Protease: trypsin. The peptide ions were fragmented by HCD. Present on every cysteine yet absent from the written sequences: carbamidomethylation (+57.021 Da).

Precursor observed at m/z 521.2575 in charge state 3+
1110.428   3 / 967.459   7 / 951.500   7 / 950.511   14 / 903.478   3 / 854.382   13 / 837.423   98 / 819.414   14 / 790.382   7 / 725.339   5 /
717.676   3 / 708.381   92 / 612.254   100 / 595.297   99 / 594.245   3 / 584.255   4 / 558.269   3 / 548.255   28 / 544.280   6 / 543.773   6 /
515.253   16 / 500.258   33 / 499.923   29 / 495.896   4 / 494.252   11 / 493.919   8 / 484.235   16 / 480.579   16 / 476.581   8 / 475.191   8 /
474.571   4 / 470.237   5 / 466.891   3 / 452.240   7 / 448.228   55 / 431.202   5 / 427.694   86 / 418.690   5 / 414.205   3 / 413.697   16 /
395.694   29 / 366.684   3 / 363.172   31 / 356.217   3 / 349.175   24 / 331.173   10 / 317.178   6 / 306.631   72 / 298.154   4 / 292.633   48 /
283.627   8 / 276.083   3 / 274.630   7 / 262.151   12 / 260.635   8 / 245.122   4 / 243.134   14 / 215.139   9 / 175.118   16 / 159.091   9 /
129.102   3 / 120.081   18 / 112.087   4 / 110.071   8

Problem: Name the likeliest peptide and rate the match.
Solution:
#1 [+42.0106]-M[+15.9949]REHLELFWSR, firm, 99%

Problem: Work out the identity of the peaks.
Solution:
* 110.071 = imm H
* 112.087 = imm R-17
* 120.081 = imm F
* 159.091 = imm W
* 175.118 = y(1)
* 215.139 = internal-LE-28
* 243.134 = internal-LE
* 245.122 = y(2)-17
* 262.151 = y(2)
* 298.154 = y(4)^2
* 306.631 = b(4)^2
* 356.217 = internal-LEL
* 363.172 = b(5)^2
* 418.690 = b(6)-18^2
* 427.694 = b(6)^2
* 431.202 = y(3)-17
* 448.228 = y(3)
* 475.191 = b(3)
* 484.235 = b(7)^2
* 499.923 = parent-64^3
* 500.258 = parent-64^3+i
* 515.253 = parent-18^3
* 548.255 = b(4)-64
* 584.255 = a(4)
* 594.245 = b(4)-18
* 595.297 = y(4)
* 612.254 = b(4)
* 708.381 = y(5)
* 725.339 = b(5)
* 790.382 = b(6)-64
* 819.414 = y(6)-18
* 837.423 = y(6)
* 854.382 = b(6)
* 950.511 = y(7)
* 967.459 = b(7)